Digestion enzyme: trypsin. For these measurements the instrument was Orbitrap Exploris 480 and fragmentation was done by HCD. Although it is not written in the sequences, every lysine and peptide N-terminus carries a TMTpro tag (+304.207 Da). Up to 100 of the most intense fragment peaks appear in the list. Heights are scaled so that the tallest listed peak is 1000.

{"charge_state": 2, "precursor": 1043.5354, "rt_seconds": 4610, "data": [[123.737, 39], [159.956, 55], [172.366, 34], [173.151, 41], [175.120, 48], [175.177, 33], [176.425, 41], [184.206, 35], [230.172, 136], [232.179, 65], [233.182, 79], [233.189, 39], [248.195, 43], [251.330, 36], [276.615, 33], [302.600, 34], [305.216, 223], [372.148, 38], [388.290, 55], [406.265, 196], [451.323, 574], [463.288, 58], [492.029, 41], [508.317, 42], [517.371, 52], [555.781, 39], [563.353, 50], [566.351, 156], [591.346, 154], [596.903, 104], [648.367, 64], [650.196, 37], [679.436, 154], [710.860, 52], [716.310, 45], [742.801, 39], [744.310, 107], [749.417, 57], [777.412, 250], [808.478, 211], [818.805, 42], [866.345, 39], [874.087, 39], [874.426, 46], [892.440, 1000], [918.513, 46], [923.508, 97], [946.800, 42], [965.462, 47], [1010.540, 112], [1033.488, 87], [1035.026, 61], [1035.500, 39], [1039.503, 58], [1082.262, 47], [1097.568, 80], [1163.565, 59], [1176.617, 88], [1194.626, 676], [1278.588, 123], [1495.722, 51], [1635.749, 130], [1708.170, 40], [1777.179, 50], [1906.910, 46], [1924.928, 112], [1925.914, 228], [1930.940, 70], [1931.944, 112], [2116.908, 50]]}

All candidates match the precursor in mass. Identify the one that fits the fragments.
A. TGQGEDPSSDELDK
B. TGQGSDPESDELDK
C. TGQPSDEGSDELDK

A, sequence TGQGEDPSSDELDK. A count of matched b and y ions gives 18 for A, 14 for B and 13 for C.

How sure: 0.99
What each peak is: 305.216 cleaved tag, 406.265 b1, 451.323 y1, 463.288 b2, 563.353 a3, 566.351 y2, 591.346 b3, 648.367 b4, 679.436 y3, 749.417 a5, 777.412 b5, 808.478 y4, 874.426 b6-18, 892.440 b6, 923.508 y5, 1010.540 y6, 1035.026 precursor-17(2+), 1097.568 y7, 1163.565 b9, 1176.617 y8-18, 1194.626 y8, 1278.588 b10, 1495.722 y11, 1635.749 b13